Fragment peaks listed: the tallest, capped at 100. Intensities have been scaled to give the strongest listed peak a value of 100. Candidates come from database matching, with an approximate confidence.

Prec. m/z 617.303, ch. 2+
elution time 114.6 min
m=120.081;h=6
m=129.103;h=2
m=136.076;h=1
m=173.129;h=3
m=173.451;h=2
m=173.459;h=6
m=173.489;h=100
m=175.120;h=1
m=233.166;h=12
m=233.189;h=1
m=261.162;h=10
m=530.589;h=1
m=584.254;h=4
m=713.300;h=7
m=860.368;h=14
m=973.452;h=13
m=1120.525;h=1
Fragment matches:
- y1, 175.120
- y4, 584.254
- y5, 713.300
- y6, 860.368
- y7, 973.452
- y8, 1120.525
- b2, 261.162
- a2, 233.166
- immonium F, 120.081
Assignment: LFIFETFC[+58.0055]R
Confidence: confident
Formula: C59H84N12O15S
Calculated mass: 1232.5900 Da
Explained intensity: 37%
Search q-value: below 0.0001

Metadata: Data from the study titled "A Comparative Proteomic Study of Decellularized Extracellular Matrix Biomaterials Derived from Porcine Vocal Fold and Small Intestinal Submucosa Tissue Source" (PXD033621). Sample species: Sus scrofa. Recorded for this sample: material: vocal fold; treatment: decellularized. Digested with trypsin. Instrument | Orbitrap Fusion.